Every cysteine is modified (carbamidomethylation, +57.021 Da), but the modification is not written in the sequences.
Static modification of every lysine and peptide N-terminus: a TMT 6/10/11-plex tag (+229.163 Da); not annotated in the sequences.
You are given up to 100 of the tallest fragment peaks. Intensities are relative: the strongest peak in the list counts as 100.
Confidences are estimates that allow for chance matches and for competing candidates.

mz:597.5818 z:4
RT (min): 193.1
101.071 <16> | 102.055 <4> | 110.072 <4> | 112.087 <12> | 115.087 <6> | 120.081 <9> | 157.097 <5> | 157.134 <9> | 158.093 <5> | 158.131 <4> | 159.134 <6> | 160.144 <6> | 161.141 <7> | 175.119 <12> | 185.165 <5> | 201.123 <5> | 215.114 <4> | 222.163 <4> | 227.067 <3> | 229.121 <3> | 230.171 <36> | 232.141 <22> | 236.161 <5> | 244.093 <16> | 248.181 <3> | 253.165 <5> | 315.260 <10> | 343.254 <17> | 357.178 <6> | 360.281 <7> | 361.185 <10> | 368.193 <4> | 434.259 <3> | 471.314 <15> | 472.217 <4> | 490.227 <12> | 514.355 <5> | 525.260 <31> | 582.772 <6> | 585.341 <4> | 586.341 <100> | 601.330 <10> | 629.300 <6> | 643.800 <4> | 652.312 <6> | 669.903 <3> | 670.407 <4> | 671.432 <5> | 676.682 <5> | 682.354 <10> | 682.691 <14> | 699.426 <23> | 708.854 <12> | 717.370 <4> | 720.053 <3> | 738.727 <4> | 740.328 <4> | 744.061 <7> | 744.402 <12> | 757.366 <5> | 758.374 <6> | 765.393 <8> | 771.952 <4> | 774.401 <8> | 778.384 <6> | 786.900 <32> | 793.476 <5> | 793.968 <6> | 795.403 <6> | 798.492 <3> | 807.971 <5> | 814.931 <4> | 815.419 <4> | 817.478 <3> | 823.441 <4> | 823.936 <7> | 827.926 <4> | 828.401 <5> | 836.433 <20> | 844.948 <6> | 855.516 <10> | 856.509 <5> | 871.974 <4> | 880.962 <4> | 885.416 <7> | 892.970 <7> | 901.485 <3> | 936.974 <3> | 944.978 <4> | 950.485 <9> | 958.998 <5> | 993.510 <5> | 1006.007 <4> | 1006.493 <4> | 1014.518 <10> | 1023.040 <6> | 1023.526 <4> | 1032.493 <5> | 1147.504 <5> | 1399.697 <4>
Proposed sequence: IQDIVGVLRDFGAQREEGR
Assignment confidence: 0.99
Other contenders: none found
Mods: only the fixed ones
Formula: C100[13C]4H172N31[15N]O32
Monoisotopic mass: 2386.2920 Da
Mass error: +2.6 ppm
Cleavages seen: 14 of 18
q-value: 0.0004
Protein: 28S rRNA (cytosine-C(5))-methyltransferase (Nop2, Q922K7)
Protein positions: 228-246
Species: Mus musculus
Observed mass: 2386.298 Da
Order taken from the database: L8-R9, F11-G12, A13-R15
Fragment assignments: 175.119 is y1, 232.141 is y2, 361.185 is y3, 490.227 is y4, 525.260 is y9(2+), 582.772 is y10(2+), 717.370 is y12(2+), 795.403 is y14(2+), 844.948 is y15(2+), 901.485 is y16(2+), 601.330 is y16(3+), 958.998 is y17(2+), 1023.040 is y18(2+), 682.354 is y18(3+), 343.254 is b1, 471.314 is b2, 586.341 is b3, 699.426 is b4, 798.492 is b5, 855.516 is b6, 669.903 is b10(2+), 771.952 is b12(2+), 158.093 is y1-NH3, 215.114 is y2-NH3, 472.217 is y4-H2O, 629.300 is y5-NH3, 757.366 is y6-NH3, 828.401 is y7-NH3, 885.416 is y8-NH3, 1032.493 is y9-NH3, 1147.504 is y10-NH3, 652.312 is y11-NH3(2+), 708.854 is y12-NH3(2+), 786.900 is y14-NH3(2+), 836.433 is y15-NH3(2+), 892.970 is y16-NH3(2+), 950.485 is y17-NH3(2+), 1014.518 is y18-NH3(2+), 315.260 is a1, 671.432 is a4, 157.097 is int(VG), 201.123 is int(DI-CO), 229.121 is int(DI), 244.093 is int(QD), 357.178 is int(QDI), 101.071 is imm. Q, 102.055 is imm. E, 112.087 is imm. R-NH3, 120.081 is imm. F, 230.171 is tag ion, 670.407 is b10(2+)+i, 682.691 is y18(3+)+i

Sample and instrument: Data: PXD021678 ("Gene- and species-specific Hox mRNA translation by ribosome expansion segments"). Species: Mus musculus. Peptides were produced with trypsin as the protease. The spectra come from LTQ Orbitrap Elite, and fragmentation was by HCD.